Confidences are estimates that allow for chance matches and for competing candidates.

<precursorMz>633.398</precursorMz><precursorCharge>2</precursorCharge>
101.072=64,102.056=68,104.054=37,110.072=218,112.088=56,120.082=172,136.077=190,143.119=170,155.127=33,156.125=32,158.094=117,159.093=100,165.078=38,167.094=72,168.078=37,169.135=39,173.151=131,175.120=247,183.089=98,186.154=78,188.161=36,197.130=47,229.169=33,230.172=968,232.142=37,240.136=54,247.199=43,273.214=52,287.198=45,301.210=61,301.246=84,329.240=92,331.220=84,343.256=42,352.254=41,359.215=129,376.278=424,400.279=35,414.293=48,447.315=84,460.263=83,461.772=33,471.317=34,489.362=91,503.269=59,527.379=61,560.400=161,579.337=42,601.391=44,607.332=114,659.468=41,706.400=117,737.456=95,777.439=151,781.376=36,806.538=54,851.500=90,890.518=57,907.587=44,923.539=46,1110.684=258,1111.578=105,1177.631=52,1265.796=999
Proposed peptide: (+229.16)-ETFVAIK(+229.16) - confident, 99%
PTMs: a TMT 6/10/11-plex tag on the N-terminus and a TMT 6/10/11-plex tag on K7; Chemical formula: C54[13C]8H102N10[15N]2O15; Calculated monoisotopic mass: 1264.7797 Da; Bonds covered: 6 of 6; Source protein: Glucose-6-phosphate 1-dehydrogenase (zwf3, Q0JY26); Position in protein: 311-317; Peptide ends: one end was not made by the enzyme
Peak assignments:
102.06,immonium E
120.08,immonium F
230.17,whole tag
331.22,a1
359.22,b1
376.28,y1
460.26,b2
489.36,y2
560.40,y3
579.34,a3
607.33,b3
659.47,y4
706.40,b4
777.44,b5
806.54,y5
890.52,b6
907.59,y6
1265.80,precursor

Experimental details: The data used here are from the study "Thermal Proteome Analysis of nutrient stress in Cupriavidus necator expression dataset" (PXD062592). Source species: Cupriavidus necator H16. Sample details: strain: H16; material: cells. Proteins were digested with trypsin. Instrument = Q Exactive. Fragment peaks have been charge-reduced to 1+ wherever their charge could be determined.